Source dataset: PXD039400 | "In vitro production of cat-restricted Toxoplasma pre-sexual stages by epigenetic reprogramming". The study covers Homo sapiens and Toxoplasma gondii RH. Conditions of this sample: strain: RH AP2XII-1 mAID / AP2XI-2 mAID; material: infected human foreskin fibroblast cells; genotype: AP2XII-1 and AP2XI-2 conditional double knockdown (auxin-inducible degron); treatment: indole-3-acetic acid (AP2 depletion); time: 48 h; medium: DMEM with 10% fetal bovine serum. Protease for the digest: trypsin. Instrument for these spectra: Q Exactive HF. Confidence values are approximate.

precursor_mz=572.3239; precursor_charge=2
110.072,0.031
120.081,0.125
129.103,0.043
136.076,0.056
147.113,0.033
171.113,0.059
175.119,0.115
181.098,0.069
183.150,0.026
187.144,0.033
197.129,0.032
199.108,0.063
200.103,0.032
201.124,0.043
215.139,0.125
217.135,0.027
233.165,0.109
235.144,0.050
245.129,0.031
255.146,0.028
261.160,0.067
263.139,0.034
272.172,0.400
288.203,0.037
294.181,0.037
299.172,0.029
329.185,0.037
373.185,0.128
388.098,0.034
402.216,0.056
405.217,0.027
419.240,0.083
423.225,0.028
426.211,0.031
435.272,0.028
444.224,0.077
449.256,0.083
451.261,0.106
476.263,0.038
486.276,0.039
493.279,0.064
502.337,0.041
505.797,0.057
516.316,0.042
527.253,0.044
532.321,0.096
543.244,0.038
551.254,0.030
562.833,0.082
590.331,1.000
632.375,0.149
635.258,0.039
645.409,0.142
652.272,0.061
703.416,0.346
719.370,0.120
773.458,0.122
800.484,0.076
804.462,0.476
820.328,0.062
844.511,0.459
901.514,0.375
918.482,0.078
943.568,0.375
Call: ELPTLPFQAK
How sure: near certain
Modified residues: none; Elemental formula: C54H86N12O15; Precursor error: -0.3 ppm; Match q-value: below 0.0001; Species: Toxoplasma gondii; Observed mass: 1142.633 Da
Matched peaks:
F immonium	120.08
y1-H2O	129.10
y1	147.11
y2-NH3	201.12
a2	215.14
y3-NH3	329.19
int(PFQ)	373.19
b4-H2O	423.23
int(PFQA)	444.22
y8++	451.26
y4	493.28
y5	590.33
y6	703.42
y7	804.46
y8	901.51
Likely also present: QAVAQILPFR, 2+, precursor 571.84. Ions: y1 175.12, b2 200.10, b3 299.17, y3 419.24, y4 532.32, y5 645.41, y7 844.51, y8 943.57